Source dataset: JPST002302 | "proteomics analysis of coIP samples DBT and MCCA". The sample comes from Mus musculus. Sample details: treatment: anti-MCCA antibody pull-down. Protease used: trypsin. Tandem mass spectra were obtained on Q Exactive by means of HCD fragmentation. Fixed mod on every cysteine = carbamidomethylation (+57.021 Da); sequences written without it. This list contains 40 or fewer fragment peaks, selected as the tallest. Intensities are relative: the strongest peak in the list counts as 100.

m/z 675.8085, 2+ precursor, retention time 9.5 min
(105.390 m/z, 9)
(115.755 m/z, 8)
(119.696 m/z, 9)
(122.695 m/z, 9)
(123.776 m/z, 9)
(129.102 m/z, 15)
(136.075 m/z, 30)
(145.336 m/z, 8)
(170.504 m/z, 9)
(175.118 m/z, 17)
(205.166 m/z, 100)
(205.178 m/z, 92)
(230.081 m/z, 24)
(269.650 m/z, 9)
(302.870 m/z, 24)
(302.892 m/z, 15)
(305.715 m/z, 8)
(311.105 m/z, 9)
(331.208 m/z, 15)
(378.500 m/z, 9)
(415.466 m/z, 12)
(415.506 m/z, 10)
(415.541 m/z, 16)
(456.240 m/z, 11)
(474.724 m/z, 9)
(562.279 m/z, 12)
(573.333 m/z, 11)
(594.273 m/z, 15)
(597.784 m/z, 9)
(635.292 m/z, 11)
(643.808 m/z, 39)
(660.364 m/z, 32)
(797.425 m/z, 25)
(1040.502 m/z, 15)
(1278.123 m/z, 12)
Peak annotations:
- 136.075: imm Y
- 175.118: y1
- 311.105: b2
- 331.208: y3
- 456.240: y8++
- 562.279: y10-CH4SO++
- 573.333: y5
- 594.273: y10++
- 643.808: parent-CH4SO++
- 660.364: y6
- 797.425: y7
- 1040.502: y9
Peptide: YM(+15.99)ENHSIEGVR
Match probability: 0.99
Monoisotopic mass: 1349.6034 Da; Error: -0.7 ppm; Intensity explained: 35%; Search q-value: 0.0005; Protein's organism: Mus musculus; Order not shown by the fragments: I7-E8, G9-V10